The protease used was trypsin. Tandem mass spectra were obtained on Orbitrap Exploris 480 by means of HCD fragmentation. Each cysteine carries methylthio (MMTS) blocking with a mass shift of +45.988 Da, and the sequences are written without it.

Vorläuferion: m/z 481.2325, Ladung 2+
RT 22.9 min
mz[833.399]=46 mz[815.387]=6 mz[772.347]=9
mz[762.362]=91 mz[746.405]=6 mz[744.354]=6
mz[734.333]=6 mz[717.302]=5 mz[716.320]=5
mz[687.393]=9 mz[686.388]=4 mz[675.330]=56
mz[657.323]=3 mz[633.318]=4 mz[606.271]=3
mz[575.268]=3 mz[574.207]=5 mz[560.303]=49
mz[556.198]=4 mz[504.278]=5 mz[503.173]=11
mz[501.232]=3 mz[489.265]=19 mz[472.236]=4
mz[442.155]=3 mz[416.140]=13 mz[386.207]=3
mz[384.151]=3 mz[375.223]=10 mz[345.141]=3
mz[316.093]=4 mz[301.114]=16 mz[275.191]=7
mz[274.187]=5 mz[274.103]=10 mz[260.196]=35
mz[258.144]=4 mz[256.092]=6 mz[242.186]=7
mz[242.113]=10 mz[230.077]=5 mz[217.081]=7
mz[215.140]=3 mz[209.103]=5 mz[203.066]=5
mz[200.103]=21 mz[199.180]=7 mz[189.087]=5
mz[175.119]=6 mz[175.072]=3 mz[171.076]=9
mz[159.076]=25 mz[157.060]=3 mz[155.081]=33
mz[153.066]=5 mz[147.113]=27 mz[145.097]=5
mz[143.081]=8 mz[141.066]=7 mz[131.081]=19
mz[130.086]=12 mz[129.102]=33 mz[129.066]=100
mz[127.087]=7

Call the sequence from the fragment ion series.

Converting the precursor at m/z 481.2325 (2+) to neutral mass gives 960.450 Da.

We read the y series from the C-terminus, starting from water plus a proton (19.018):
y1 147.113: +128.095 = K
y2 260.196: +113.083 = L/I
y3 375.223: +115.027 = D
y4 489.265: +114.042 = N
y5 560.303: +71.038 = A
y6 675.330: +115.027 = D
y7 762.362: +87.032 = S
y8 833.399: +71.037 = A
Subtracting the last y ion from MH+: 128.06 = a gap (could be Q, or A + G, in either order)

With a proton (1.007) as the starting point, the b ladder from the N-terminus reads:
b? 129.066: +128.059 = a gap (could be Q, or A + G, in either order)
b? 200.103: +71.037 = A

That gives [gap 128.059]ASDANDLK; these steps do not settle the rest. Read L as L or I.

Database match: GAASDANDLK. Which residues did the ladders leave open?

128.059: GA, 128.059 by calculation
Calculated mass 960.451 Da; observed 960.450 Da.

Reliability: 99%
Identified fragments: 129.066 = b2+, 129.102 = y1-H2O+, 130.086 = y1-NH3+, 131.081 = int(AS-CO), 141.066 = int(AS-H2O), 143.081 = int(AA), 147.113 = y1+, 159.076 = int(AS), 175.072 = int(SD-CO), 200.103 = b3+, 203.066 = int(SD), 230.077 = int(ND), 242.186 = y2-H2O+, 256.092 = int(ASD-H2O), 260.196 = y2+, 274.103 = int(ASD), 301.114 = int(DAN), 345.141 = int(AASD), 375.223 = y3+, 384.151 = b5-H2O+, 416.140 = int(DAND), 489.265 = y4+, 560.303 = y5+, 657.323 = y6-H2O+, 675.330 = y6+, 744.354 = y7-H2O+, 762.362 = y7+, 815.387 = y8-H2O+, 833.399 = y8+